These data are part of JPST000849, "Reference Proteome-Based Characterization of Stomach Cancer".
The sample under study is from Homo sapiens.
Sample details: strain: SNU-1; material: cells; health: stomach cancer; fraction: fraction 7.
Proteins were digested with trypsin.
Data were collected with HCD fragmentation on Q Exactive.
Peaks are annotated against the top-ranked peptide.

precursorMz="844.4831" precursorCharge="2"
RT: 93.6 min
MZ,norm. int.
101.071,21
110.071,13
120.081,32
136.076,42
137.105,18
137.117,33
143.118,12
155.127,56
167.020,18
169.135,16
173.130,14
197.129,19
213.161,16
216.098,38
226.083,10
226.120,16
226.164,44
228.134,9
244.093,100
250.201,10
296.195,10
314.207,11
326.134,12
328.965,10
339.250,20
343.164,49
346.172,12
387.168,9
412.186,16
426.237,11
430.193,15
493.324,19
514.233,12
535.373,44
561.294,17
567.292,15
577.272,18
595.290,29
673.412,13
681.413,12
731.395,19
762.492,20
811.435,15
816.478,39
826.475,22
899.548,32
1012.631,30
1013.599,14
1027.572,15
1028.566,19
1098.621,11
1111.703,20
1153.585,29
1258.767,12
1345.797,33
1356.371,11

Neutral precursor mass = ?
The m/z less the proton mass (1.00728), all multiplied by 2, is 1686.952 Da.

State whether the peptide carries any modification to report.
Yes, it carries a heavy SILAC label on K15.

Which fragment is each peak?
imm(H) = 110.07, imm(F) = 120.08, y1-H2O = 137.12, y1 = 155.13, int(PV-CO) = 169.14, int(PV) = 197.13, int(VI) = 213.16, a2 = 216.10, b2-H2O = 226.08, y2 = 226.16, int(NL) = 228.13, b2 = 244.09, b3-NH3 = 326.13, y3 = 339.25, b3 = 343.16, b4-H2O = 412.19, b4 = 430.19, y5 = 535.37, b5 = 577.27, y12++ = 673.41, y7 = 762.49, y8 = 899.55, y9 = 1012.63, y10 = 1111.70, b10 = 1153.59, y11 = 1258.77, y12 = 1345.80

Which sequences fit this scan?
NEVSFVIHNLPVLAK(+8)
Match probability: 0.99

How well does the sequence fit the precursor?
Error in ppm: -1.9 (calculated m/z 844.4847).

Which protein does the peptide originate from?
Selenide, water dikinase 1 (SEPHS1, P49903), residues 284 to 298.